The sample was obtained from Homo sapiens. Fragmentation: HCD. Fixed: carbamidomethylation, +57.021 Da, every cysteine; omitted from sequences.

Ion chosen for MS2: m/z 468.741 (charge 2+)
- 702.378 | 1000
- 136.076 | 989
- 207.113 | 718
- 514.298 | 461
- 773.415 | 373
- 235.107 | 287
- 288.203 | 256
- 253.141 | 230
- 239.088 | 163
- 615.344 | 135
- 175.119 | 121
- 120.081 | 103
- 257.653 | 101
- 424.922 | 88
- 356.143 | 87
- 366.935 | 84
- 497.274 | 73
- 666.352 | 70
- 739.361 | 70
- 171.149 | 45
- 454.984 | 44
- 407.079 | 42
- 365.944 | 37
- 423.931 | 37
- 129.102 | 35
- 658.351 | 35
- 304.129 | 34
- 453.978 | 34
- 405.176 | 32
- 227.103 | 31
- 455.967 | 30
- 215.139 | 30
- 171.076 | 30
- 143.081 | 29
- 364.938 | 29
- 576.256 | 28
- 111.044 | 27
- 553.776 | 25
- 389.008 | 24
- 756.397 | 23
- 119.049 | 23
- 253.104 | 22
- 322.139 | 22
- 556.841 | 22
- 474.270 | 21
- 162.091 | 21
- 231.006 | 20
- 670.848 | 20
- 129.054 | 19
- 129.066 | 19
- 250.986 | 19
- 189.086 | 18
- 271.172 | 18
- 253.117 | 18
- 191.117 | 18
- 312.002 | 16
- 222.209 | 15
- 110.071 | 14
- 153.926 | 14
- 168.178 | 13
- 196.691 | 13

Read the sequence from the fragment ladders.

A neutral mass of 935.467 Da follows from the precursor at m/z 468.741 with charge 2+.

y series, reading in from the C-terminus, initial value water plus a proton (19.018):
y1 175.119: +156.101 = R
y2 288.203: +113.084 = L/I
y4 514.298: +226.095 = a gap that fits E + P (order open)
y5 615.344: +101.046 = T
y6 702.378: +87.034 = S
y7 773.415: +71.037 = A
From the final y ion to the whole peptide (MH+): 163.06 = Y

We read the b series from the N-terminus, starting from a proton (1.007):
b2 235.107: +234.100 = a gap that fits A + Y, or F + S, or H + P (order open)
b3 322.139: +87.032 = S

That gives YAST<226.095>LR; these steps do not settle the rest. L = Leu or Ile.

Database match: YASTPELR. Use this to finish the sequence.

Gap 226.095 -> PE (226.095)
Total: 935.471 Da calculated, 935.467 Da from the precursor.

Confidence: confident
Labelled peaks:
136.076,Imm-Y
171.076,int ST-H2O
175.119,y1
189.086,int ST
207.113,a2
227.103,int PE
235.107,b2
257.653,y4++
288.203,y2
304.129,b3-H2O
322.139,b3
405.176,b4-H2O
497.274,y4-NH3
514.298,y4
615.344,y5
702.378,y6
773.415,y7